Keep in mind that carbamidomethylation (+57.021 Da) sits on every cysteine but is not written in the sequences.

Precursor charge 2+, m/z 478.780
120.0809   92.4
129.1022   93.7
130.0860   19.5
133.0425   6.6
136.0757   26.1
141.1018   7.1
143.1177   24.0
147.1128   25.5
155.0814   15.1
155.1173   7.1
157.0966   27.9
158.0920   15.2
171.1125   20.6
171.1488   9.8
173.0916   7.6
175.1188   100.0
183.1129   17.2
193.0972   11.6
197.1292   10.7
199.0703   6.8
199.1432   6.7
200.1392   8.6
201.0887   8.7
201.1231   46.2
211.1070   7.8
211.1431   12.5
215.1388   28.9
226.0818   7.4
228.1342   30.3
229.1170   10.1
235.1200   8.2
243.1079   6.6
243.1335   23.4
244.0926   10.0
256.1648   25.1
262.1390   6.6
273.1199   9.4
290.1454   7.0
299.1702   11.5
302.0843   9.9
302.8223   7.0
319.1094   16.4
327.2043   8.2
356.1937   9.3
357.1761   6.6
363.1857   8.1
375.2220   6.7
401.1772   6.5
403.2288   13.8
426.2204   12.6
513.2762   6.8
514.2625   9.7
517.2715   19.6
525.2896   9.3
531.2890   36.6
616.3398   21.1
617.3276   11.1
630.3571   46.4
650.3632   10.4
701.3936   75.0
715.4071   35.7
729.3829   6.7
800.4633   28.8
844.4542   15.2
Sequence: GVVAVQIDR
Match confidence: 99%
Formula: C41H73N13O13 | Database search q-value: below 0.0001 | Species: Proteus mirabilis | Residues the ladder does not order: G1-V2
Fragment ions: 175.1188 y1, 129.1022 a2, 701.3936 y6, 630.3571 y5, 201.1231 int(ID-CO), 531.2890 y4, 228.1342 int(VQ), 800.4633 y7, 157.0966 b2, 256.1648 b3, 143.1177 int(VA-CO), 171.1125 int(VA), 158.0920 y1-NH3, 403.2288 y3, 299.1702 int(AVQ), 229.1170 int(ID), 171.1488 int(VV-CO), 514.2625 y4-NH3, 273.1199 y2-NH3, 200.1392 int(VQ-CO), 327.2043 b4, 290.1454 y2, 513.2762 y4-H2O, 199.1432 int(VV), 357.1761 int(QID)
Another precursor seems to contribute: LEVVVNER (2+, m/z 479.27): 243.1335 b2, 517.2715 y4, 616.3398 y5, 715.4071 y6, 844.4542 y7

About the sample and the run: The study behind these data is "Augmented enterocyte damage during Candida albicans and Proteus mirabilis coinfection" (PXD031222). The study covers Candida albicans and Proteus mirabilis HI4320. Sample conditions: strain: HI4320; medium: KBM cell culture medium; treatment: none (unconditioned medium); time: 5 h. The proteins underwent trypsin digestion. Analysis was carried out on Q Exactive HF.